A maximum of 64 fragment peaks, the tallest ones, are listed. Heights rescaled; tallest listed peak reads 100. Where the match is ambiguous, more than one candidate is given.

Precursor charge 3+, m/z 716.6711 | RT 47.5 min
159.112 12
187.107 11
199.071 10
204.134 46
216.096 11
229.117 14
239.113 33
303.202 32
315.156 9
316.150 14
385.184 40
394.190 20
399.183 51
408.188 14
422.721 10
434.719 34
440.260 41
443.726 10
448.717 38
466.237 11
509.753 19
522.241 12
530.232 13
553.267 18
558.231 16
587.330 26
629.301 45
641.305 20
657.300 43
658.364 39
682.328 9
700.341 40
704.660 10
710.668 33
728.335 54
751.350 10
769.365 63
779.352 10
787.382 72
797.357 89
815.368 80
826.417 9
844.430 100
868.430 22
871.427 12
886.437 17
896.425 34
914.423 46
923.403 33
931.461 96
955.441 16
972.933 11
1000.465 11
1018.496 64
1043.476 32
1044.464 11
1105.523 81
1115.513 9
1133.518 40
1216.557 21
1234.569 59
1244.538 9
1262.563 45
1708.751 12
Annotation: none made
Assignment: unknown

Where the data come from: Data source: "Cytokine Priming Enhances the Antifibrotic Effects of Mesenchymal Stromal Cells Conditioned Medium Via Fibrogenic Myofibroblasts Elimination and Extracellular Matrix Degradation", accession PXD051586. Biological source: Homo sapiens. Experimental condition: strain: adipose-derived mesenchymal stromal cells; material: conditioned medium; treatment: none (resting); extract: proteins retained on 3 kDa filter. Protease used: trypsin. Spectra were acquired on Orbitrap Fusion.